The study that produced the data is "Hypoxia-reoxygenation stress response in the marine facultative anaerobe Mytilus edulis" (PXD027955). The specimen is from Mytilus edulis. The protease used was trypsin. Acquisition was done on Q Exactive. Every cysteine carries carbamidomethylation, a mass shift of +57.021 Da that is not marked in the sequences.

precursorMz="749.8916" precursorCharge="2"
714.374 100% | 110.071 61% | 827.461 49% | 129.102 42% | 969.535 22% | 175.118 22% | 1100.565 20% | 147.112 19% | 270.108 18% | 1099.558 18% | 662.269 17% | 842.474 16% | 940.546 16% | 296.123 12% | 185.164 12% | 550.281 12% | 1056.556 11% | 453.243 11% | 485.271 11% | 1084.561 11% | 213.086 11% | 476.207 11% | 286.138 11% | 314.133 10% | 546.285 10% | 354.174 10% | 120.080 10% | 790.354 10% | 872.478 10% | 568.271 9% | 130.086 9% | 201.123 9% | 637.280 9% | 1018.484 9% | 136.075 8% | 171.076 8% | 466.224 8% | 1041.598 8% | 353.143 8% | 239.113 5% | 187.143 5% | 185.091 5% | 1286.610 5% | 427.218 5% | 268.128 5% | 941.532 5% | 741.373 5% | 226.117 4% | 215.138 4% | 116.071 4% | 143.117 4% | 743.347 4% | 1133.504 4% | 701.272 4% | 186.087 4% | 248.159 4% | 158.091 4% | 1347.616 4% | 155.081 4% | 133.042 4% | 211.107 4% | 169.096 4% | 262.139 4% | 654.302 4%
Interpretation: STGPDTILPAGQVDK
How sure: 99%
Lower-ranked matches: none found
PTMs: none; Formula: C64H107N17O24; Calculated monoisotopic mass: 1497.7675 Da; Explained intensity: 45%; Bond coverage: 7 of 14; Protein match: Nucleoside diphosphate-linked moiety X motif 6 (MEDL_36515, A0A8S3SU93); Observed mass: 1497.769 Da; Stretches of unproven order: S1-D5, P9-A10, G11-V13
Annotation: 129.10 -> y1-H2O, 130.09 -> y1-NH3, 147.11 -> y1, 171.08 -> b2-H2O, 226.12 -> PAG internal, 262.14 -> y2, 270.11 -> GPD internal, 296.12 -> PDT-H2O internal, 314.13 -> PDT internal, 354.17 -> PAGQ internal, 427.22 -> PDTI internal, 453.24 -> PAGQV internal, 546.29 -> y5, 568.27 -> PAGQVD internal, 654.30 -> b7-H2O, 714.37 -> y7, 741.37 -> precursor-NH3²⁺, 827.46 -> y8, 940.55 -> y9, 1041.60 -> y10